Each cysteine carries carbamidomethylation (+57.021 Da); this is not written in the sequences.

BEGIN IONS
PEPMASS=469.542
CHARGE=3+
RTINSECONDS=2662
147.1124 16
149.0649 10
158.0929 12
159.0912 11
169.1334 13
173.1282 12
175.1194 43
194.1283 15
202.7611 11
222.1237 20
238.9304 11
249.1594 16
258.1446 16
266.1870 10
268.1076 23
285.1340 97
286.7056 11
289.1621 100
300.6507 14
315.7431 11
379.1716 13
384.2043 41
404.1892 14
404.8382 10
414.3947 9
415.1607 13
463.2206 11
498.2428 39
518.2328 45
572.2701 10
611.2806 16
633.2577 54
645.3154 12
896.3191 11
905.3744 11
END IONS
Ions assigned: y1 (175.12); y2 (289.16); y3 (404.19); y4 (518.23); y5 (633.26); b2 (285.13); b3 (384.20); b4 (498.24); b5 (645.32); y1-NH3 (158.09); b6-NH3^2+ (379.17)
Candidates, best first:
1) FHVNFEDNDNR (0.99)
Mods: none
Molecular formula: C60H83N19O21
Calculated mass: 1405.6011 Da
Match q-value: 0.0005
Taxon: Homo sapiens
Specificity: one end was not made by the enzyme
Order taken from the database: F1-H2

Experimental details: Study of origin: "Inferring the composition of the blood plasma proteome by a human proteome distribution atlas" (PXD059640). The sample was sourced from Homo sapiens. Proteolytic enzyme: trypsin. How were the spectra acquired? On Q Exactive, using HCD.